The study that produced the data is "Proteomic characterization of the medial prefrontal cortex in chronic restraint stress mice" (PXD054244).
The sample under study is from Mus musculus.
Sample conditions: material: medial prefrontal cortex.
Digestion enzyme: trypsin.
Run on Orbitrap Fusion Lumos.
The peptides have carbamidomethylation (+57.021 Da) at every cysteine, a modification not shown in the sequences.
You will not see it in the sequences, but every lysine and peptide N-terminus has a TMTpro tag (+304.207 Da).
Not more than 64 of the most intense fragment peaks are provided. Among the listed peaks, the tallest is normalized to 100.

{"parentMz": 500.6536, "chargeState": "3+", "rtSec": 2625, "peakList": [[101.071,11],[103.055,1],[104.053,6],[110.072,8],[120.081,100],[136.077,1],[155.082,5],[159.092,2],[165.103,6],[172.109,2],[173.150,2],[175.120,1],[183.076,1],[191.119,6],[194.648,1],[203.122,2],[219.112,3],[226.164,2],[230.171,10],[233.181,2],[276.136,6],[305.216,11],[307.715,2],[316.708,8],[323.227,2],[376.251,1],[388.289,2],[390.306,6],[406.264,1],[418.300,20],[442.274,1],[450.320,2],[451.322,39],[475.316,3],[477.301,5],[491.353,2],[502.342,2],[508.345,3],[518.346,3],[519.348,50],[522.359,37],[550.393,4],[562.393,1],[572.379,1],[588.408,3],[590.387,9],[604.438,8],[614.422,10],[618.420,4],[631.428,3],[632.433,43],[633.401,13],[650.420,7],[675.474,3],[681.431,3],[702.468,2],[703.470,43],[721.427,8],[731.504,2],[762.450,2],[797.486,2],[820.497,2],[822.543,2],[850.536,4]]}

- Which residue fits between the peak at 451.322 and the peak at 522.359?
  The interval measures 71.037 and matches alanine (A), residue mass 71.037.

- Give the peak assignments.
  y1 +K	451.32
y1^2	226.16
y2 +A	522.36
y3 +Q	650.42
y4 +F	797.49
b1 +L	418.30
b2 +T	519.35
b3 +I	632.43
b4 +A	703.47
b5 +F	850.54
b3-H2O	614.42
a1	390.31
a2	491.35
a3	604.44
a4	675.47
a5	822.54
internal AF-CO	191.12
internal AF	219.11
internal FQ	276.14
imm(Q)	101.07
imm(F)	120.08
whole tag	305.22

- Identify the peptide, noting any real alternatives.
  LTIAFQAK
Conf.: very high, 99%

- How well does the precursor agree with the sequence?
  The expected m/z is 500.6529, making the error +1.4 ppm.

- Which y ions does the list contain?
  y1, y2, y3 and y4.

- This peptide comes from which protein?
  Cold shock domain-containing protein E1 (Csde1, Q91W50), residues 468 to 475.